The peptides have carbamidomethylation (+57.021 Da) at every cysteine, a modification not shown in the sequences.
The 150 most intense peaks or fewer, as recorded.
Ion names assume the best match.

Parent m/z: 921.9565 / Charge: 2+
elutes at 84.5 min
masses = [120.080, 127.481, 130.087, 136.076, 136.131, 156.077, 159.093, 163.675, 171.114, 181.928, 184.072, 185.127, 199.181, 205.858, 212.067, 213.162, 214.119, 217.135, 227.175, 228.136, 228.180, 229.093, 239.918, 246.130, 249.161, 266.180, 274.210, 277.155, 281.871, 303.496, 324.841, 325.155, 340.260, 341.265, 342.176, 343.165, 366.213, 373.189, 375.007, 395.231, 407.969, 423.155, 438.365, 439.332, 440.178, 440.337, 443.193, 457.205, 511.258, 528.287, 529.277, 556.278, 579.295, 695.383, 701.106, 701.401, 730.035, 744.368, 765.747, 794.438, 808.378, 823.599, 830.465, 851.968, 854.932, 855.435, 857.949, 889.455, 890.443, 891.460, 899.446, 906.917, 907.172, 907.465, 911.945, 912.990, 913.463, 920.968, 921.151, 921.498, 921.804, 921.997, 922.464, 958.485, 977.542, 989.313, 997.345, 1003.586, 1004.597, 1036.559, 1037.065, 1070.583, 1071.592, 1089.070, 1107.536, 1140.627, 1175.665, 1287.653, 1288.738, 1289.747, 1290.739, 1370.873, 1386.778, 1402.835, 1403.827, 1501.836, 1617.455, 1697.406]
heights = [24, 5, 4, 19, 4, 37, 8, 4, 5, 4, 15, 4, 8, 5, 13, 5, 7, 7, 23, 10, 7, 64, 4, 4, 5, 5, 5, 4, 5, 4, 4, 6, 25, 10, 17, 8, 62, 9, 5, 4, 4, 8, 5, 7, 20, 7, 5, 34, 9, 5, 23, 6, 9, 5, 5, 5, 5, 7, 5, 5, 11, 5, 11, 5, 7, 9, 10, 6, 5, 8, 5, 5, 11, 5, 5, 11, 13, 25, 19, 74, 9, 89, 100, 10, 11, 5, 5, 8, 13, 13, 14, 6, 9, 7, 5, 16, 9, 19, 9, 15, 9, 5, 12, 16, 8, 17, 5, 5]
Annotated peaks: 120.080 -> immonium F; 136.076 -> immonium Y; 156.077 -> y1; 212.067 -> b2-NH3; 229.093 -> b2; 325.155 -> b3-NH3; 342.176 -> b3; 343.165 -> internal-NID; 366.213 -> y3; 440.178 -> b4-NH3; 457.205 -> b4; 529.277 -> y4; 556.278 -> b5; 913.463 -> prec-NH3 2+; 1287.653 -> y10
Leading candidate: NNIDVFYFSTLYPLH (confidence 99%)
PTMs: none
Monoisotopic mass: 1841.8988 Da
Error: -0.2 ppm
Explained intensity: 27%
Cleavages seen: 7 of 14
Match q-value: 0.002
Taxon: Homo sapiens
Cleavage: one end was not made by the enzyme

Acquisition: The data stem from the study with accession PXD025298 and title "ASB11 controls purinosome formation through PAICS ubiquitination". organism=Homo sapiens. The study asks how the E3 ligase adaptor ASB11 controls purinosome formation through ubiquitination of the purine synthesis enzyme PAICS. Cells overexpressing ASB11 (heavy SILAC) or an empty vector (light SILAC) were treated with MG132 and mixed, and ubiquitinated peptides were enriched to map ASB11 substrates. The sample: material: kidney cells; treatment: proteasome inhibitor MG132; dose: 1 mM; time: 16 hours; medium: SILAC DMEM with 10% dialyzed fetal bovine serum; extract: K-ε-GG ubiquitin remnant peptide enrichment; method: SILAC (heavy Arg10/Lys6 vs light), Orbitrap Elite; silac mix: ASB11 overexpression (heavy) vs empty vector (light). The protein sample was treated with trypsin for digestion. Precursors were fragmented using HCD.